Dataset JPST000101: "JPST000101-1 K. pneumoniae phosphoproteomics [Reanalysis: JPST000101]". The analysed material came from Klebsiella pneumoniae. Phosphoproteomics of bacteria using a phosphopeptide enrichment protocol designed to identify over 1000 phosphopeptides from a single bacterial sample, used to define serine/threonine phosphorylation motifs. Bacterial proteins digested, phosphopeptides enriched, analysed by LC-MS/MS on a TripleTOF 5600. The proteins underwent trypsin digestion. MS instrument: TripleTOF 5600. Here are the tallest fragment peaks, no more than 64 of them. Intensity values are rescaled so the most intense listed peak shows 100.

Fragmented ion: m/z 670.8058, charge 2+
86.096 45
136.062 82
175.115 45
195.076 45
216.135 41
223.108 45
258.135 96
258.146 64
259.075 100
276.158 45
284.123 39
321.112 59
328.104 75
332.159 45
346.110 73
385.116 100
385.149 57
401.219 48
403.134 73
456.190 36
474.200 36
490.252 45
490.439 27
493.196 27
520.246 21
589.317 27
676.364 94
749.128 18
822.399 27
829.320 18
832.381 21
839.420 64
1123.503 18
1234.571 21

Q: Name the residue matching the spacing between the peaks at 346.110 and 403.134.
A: The match is glycine (G): gap 57.024, residue mass 57.021.

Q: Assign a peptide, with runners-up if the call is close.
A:
1) (-17.03)-QM(+15.99)SGVYSVVDEK: 99%

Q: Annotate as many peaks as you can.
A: 259.075 -> b(2) | 385.116 -> b(4)-H2O | 676.364 -> y(6) | 328.104 -> b(3)-H2O | 346.110 -> b(3) | 403.134 -> b(4) | 258.146 -> y(2)-H2O | 839.420 -> y(7) | 195.076 -> b(2)-CH4SO | 276.158 -> y(2) | 490.252 -> y(4) | 589.317 -> y(5) | 822.399 -> y(7)-NH3

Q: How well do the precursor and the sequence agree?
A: The error is +0.3 ppm, given a calculated m/z of 670.8056.

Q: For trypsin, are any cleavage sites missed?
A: It has none.

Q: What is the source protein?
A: C-lysozyme inhibitor (ivy, A0A2U0MHC2), residues 123 to 134; it is shared, with other genes numbering 6.